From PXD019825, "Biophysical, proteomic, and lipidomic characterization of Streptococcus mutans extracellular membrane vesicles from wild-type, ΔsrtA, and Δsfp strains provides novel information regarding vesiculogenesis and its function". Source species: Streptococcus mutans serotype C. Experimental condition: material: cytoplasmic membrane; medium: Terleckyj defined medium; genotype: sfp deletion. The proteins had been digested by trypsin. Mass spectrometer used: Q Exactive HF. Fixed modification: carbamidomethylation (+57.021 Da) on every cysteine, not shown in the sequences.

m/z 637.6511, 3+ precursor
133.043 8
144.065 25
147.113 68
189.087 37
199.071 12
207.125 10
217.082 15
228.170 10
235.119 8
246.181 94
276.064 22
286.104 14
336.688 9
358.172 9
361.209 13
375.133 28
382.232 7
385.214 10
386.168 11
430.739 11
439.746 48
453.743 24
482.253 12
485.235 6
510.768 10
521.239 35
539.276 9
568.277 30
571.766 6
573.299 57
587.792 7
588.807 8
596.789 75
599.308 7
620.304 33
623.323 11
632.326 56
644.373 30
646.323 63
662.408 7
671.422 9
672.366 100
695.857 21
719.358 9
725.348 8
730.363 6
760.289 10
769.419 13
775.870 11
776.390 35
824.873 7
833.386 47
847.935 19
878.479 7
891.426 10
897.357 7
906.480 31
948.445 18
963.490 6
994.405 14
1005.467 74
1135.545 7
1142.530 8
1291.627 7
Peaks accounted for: 133.04 (immonium C(cam)), 147.11 (y1), 189.09 (a2), 199.07 (b2-H2O), 207.13 (int. PH-CO), 217.08 (b2), 228.17 (y2-H2O), 235.12 (int. PH), 246.18 (y2), 276.06 (int. CD), 286.10 (b3-H2O), 336.69 (b6(2+)), 361.21 (y3), 375.13 (int. VCD), 385.21 (b7(2+)), 453.74 (b8(2+)), 482.25 (b9(2+)), 510.77 (b10(2+)), 521.24 (y4), 568.28 (b11(2+)), 571.77 (y11(2+)), 573.30 (b5), 596.79 (b12(2+)), 599.31 (y17(3+)), 620.30 (y5), 644.37 (a6), 646.32 (b13(2+)), 672.37 (b6), 695.86 (b14(2+)), 769.42 (b7), 775.87 (b15(2+)), 776.39 (y7), 824.87 (b16-NH3(2+)), 833.39 (b16(2+)), 847.94 (y16(2+)), 878.48 (a8), 891.43 (y8), 906.48 (b8), 948.45 (y9), 1005.47 (y10), 1135.55 (b11), 1142.53 (y11), 1291.63 (b13)
Hits: {"DTSLRVPHGGDGVVCDVK": "very high"}
Modified residues: only the fixed ones | Formula: C79H131N25O28S | Calculated mass: 1909.9316 Da | Mass error: -0.1 ppm | Matched intensity: 80% | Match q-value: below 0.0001 | Protein match: DNA-directed RNA polymerase subunit beta (rpoB, Q8DS46) | Species: Streptococcus mutans | Precursor neutral mass: 1909.931 Da | Order not fixed by the main ion series: S3-R5